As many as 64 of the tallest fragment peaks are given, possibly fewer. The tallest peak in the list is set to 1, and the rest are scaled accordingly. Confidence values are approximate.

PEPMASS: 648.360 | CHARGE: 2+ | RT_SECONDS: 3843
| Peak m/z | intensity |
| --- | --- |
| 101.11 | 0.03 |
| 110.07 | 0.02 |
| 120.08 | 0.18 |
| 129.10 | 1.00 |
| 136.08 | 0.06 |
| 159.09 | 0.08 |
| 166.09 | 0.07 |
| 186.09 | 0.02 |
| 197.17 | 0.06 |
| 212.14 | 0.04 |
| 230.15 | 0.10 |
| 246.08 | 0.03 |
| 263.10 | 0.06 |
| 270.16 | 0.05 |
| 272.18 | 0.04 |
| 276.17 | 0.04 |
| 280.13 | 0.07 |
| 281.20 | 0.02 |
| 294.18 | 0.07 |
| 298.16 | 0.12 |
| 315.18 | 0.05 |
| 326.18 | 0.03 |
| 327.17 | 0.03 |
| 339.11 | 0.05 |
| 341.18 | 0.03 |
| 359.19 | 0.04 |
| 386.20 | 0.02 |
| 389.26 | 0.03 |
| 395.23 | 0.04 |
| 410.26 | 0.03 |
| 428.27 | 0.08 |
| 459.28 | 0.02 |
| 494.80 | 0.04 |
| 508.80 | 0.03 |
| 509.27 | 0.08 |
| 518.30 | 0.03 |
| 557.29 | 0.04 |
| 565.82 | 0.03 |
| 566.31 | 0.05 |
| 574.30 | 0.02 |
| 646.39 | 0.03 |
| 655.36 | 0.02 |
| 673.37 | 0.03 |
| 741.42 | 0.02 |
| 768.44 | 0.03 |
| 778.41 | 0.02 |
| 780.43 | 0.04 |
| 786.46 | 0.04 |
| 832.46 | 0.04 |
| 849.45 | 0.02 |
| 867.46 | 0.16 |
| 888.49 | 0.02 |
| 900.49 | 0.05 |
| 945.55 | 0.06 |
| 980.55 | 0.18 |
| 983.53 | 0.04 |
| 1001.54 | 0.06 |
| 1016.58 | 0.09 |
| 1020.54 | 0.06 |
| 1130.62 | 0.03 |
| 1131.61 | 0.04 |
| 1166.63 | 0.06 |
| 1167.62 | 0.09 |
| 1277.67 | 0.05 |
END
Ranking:
- KFLEKGELANF	probable, 90%
Theoretical neutral mass: 1294.6921 Da
Share of listed intensity explained: 25%
Cleavages seen: 9 of 10
Observed mass: 1294.705 Da
Stretches of unproven order: G6-E7
Peak assignments: 101.11 is a1, 120.08 is imm F, 166.09 is y1, 263.10 is y2-17, 276.17 is b2, 280.13 is y2, 315.18 is b5-17^2, 389.26 is b3, 508.80 is b9^2, 518.30 is b4, 557.29 is b10-17^2, 565.82 is b10^2, 646.39 is b5, 778.41 is y7, 832.46 is b7, 945.55 is b8, 1016.58 is b9, 1020.54 is y9, 1130.62 is b10, 1167.62 is y10

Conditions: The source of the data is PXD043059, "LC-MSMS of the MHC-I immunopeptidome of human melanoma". Species of origin: Homo sapiens. Recorded for this sample: extract: MHC class I immunoprecipitated peptides. The peptides were not produced by a protease digestion step. What were the spectra measured on? orbitrap.